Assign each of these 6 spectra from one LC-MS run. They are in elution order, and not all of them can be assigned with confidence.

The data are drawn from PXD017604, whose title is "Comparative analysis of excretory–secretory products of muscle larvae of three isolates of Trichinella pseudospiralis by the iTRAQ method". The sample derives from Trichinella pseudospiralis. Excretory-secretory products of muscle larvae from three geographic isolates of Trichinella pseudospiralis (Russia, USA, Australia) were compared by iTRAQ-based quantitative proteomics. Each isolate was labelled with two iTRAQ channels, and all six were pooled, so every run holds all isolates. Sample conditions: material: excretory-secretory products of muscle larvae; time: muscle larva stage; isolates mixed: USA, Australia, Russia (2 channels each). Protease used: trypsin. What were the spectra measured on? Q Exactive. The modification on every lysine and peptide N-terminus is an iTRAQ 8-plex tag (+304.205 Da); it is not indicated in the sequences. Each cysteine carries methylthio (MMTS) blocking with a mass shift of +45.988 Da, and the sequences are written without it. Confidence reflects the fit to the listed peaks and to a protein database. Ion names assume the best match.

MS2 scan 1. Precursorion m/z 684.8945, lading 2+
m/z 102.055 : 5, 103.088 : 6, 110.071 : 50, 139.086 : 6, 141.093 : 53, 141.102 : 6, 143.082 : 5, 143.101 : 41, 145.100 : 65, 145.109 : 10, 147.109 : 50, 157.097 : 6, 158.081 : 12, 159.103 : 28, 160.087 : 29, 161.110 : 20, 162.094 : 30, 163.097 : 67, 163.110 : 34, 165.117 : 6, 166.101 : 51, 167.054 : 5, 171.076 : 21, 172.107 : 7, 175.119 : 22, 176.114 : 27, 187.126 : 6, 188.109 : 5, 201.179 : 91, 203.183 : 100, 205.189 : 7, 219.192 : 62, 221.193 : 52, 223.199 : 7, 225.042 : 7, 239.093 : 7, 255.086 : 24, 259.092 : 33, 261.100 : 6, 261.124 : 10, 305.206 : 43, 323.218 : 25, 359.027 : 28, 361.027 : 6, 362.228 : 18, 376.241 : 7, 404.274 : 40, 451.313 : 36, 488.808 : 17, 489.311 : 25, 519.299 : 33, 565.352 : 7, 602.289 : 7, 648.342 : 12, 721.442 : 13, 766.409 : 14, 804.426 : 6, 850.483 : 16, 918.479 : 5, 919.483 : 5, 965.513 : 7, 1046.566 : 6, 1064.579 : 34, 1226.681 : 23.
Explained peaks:
ion	m/z
y(1)	451.313
y(2)	565.352
y(4)	721.442
y(5)	850.483
y(6)	965.513
b(1)	404.274
b(2)	519.299
b(3)	648.342
b(5)	804.426
b(6)	918.479
immonium E	102.055
whole tag	305.206
b(6) iso1	919.483
Possible sequences:
  VN[Deamidated]EGVNK 60%

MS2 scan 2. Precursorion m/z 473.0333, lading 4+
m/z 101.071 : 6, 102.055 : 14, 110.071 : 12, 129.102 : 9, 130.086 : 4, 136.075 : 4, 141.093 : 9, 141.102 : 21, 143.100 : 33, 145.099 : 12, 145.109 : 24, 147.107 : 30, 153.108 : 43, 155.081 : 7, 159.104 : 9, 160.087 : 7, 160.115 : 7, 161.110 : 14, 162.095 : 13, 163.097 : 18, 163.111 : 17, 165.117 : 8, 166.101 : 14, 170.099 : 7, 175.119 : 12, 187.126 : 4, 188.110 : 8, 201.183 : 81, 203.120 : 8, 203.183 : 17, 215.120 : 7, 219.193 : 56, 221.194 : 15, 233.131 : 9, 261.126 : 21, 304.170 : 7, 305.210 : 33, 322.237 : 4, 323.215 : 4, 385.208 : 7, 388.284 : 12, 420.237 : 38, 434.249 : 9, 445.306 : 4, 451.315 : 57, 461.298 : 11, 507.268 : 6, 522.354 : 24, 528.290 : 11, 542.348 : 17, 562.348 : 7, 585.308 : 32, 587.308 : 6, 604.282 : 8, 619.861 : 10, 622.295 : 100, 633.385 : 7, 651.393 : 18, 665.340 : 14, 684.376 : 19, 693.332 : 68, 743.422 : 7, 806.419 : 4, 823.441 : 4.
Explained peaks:
ion	m/z
y(1)	451.315
y(2)	522.354
y(3)	651.393
y(4)++	542.348
b(1)	420.237
b(2)	507.268
b(3)	622.295
b(4)	693.332
b(5)	806.419
b(6)++	619.861
b(7)++	684.376
y(3)-H2O	633.385
b(3)-H2O	604.282
a(4)	665.340
immonium E	102.055
whole tag	305.210
Possible sequences:
  DSDALKEAK 99%
Termini: one end was not made by the enzyme

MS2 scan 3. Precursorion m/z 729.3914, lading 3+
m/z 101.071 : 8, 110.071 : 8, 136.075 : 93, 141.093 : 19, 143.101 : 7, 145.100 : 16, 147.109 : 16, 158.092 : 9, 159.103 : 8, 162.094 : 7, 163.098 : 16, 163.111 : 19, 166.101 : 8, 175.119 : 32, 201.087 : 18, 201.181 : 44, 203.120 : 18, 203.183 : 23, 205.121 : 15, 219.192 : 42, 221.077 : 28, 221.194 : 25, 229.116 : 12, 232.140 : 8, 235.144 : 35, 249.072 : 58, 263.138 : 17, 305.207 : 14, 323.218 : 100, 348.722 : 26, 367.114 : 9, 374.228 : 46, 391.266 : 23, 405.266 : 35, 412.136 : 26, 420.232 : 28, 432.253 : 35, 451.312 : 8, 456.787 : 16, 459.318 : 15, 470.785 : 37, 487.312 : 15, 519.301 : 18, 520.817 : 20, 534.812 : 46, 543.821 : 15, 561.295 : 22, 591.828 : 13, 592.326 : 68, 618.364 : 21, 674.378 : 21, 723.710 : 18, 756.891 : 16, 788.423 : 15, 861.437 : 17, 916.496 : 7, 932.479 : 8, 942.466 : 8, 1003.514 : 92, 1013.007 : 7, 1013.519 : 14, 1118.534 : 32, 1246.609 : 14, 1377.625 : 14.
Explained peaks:
ion	m/z
y(1)	175.119
y(2)	232.140
y(4)	432.253
y(5)	561.295
y(6)	674.378
y(7)	788.423
y(8)	916.496
y(9)	1003.514
y(10)	1118.534
y(11)	1246.609
y(12)	1377.625
b(7)++	591.828
y(1)-NH3	158.092
immonium Q	101.071
b(7)++ iso1	592.326
Possible sequences:
  FRSIMQN[Deamidated]SQNLESIGR via the M+1 peak 75%
  FRSIMQNSQNLESIGR via the M+2 peak 10%
A deamidated peptide is hard to tell from a heavier isotope of the unmodified one.
Protein match: Tissue-type plasminogen activator (Plat, A0A0V1JRY1)

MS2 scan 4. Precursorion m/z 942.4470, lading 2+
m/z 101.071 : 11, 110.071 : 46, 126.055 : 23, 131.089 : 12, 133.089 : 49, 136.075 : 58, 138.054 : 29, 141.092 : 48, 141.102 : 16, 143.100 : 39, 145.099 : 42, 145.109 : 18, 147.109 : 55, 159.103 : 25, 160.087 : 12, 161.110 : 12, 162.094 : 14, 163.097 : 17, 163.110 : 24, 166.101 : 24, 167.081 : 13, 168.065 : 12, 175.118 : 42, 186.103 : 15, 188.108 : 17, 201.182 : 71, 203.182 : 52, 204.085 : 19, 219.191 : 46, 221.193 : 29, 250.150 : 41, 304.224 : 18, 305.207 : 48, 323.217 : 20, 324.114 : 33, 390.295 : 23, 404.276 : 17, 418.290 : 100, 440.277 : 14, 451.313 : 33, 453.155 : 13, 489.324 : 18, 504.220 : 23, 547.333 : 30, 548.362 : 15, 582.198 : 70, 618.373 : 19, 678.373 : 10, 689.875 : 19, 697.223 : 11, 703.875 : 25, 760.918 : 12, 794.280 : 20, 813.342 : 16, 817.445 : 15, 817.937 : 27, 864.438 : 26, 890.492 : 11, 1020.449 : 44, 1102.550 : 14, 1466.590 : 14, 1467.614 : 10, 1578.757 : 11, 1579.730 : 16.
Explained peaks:
ion	m/z
y(1)	175.118
y(2)	324.114
y(3)	453.155
y(4)	582.198
y(5)	697.223
y(6)	794.280
y(8)	1020.449
y(12)	1466.590
b(1)	418.290
b(3)	618.373
b(5)	864.438
a(1)	390.295
Possible sequences:
  IAEMN[Deamidated]ILPN[Deamidated]EECR 98%
Protein match: Chymotrypsin-like elastase family member 1 (CELA1, A0A0V1G1I2)

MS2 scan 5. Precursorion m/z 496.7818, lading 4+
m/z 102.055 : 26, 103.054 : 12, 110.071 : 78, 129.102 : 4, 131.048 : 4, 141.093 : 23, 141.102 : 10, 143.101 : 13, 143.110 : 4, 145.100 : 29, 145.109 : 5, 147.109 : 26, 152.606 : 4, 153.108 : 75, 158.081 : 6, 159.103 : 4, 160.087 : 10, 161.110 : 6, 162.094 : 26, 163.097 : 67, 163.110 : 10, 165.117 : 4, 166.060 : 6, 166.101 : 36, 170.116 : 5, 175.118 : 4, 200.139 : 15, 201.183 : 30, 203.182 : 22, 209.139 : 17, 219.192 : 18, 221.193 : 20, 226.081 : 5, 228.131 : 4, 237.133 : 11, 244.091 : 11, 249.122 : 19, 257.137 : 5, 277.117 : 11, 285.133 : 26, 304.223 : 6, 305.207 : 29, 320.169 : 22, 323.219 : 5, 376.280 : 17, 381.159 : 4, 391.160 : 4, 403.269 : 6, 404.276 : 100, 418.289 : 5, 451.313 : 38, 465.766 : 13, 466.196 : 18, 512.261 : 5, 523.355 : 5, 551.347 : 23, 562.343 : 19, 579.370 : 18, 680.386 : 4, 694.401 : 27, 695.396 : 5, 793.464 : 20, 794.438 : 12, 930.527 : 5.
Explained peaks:
ion	m/z
y(1)	451.313
y(2)	579.370
y(3)	694.401
y(4)	793.464
y(5)	930.527
y(5)++	465.766
b(1)	404.276
b(2)	551.347
b(3)	680.386
b(4)	794.438
y(2)-NH3	562.343
a(1)	376.280
a(2)	523.355
FEN internal	391.160
NLFH internal	512.261
immonium E	102.055
immonium H	110.071
Possible sequences:
  VFENLFHVN[Deamidated]QK 99%

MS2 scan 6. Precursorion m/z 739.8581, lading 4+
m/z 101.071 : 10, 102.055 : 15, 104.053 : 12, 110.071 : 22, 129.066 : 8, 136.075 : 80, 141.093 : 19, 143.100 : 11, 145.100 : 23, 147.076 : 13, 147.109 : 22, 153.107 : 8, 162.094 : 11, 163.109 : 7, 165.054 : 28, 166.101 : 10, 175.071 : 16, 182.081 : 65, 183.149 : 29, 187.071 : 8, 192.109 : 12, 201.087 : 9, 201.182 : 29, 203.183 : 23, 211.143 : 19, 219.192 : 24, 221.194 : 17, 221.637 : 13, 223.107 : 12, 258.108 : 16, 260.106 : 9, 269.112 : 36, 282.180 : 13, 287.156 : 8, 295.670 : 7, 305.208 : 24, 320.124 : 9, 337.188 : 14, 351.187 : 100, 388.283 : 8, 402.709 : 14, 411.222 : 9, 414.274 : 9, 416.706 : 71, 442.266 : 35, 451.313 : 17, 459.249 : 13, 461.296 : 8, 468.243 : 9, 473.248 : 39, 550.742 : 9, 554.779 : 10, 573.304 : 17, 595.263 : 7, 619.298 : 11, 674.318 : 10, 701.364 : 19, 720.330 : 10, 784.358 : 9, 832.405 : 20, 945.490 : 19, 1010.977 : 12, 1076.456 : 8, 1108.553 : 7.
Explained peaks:
ion	m/z
y(1)	182.081
y(2)	269.112
b(1)	442.266
b(1)++	221.637
b(2)	573.304
b(2)++	287.156
b(3)	701.364
b(3)++	351.187
b(4)	832.405
b(4)++	416.706
b(5)	945.490
b(5)++	473.248
b(6)	1108.553
b(6)++	554.779
b(7)++	619.298
b(9)++	720.330
b(11)++	1010.977
b(11)+++	674.318
a(1)	414.274
SS-CO internal	147.076
SS internal	175.071
PL-CO internal	183.149
EG internal	187.071
AE internal	201.087
PL internal	211.143
AEG internal	258.108
MQ internal	260.106
PLA internal	282.180
PLAE internal	411.222
PLAEG internal	468.243
SDCK internal	784.358
immonium Q	101.071
immonium E	102.055
immonium M	104.053
immonium H	110.071
immonium Y	136.075
whole tag	305.208
Possible sequences:
  HMQMLYESDCKPLAEGLSSY 99%
Termini: one end was not made by the enzyme